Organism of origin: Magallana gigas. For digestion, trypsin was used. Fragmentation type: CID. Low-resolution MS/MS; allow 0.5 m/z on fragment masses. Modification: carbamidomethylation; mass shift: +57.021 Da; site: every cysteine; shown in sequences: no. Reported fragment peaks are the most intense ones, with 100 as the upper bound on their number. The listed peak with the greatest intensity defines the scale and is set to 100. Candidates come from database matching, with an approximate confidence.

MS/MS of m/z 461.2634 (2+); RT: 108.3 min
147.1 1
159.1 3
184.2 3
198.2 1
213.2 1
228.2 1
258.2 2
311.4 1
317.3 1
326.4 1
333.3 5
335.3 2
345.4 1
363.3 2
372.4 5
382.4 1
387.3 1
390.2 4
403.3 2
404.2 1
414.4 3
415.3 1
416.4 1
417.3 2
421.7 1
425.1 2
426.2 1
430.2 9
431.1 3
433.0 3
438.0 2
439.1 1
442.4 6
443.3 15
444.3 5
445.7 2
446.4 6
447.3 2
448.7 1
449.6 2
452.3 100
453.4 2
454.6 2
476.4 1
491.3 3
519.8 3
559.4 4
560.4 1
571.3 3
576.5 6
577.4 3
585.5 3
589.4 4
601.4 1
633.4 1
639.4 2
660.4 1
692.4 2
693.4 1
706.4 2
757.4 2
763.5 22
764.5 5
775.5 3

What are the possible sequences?
1. GTGFLLWK (confidence 99%)

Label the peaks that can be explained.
{"333.3": "y_2", "363.3": "b_4", "446.4": "y_3", "447.3": "y_3 13C", "452.3": "precursor-H2O(2+)", "559.4": "y_4", "560.4": "y_4 13C", "571.3": "b_6-H2O", "589.4": "b_6", "763.5": "y_6", "764.5": "y_6 13C", "775.5": "b_7"}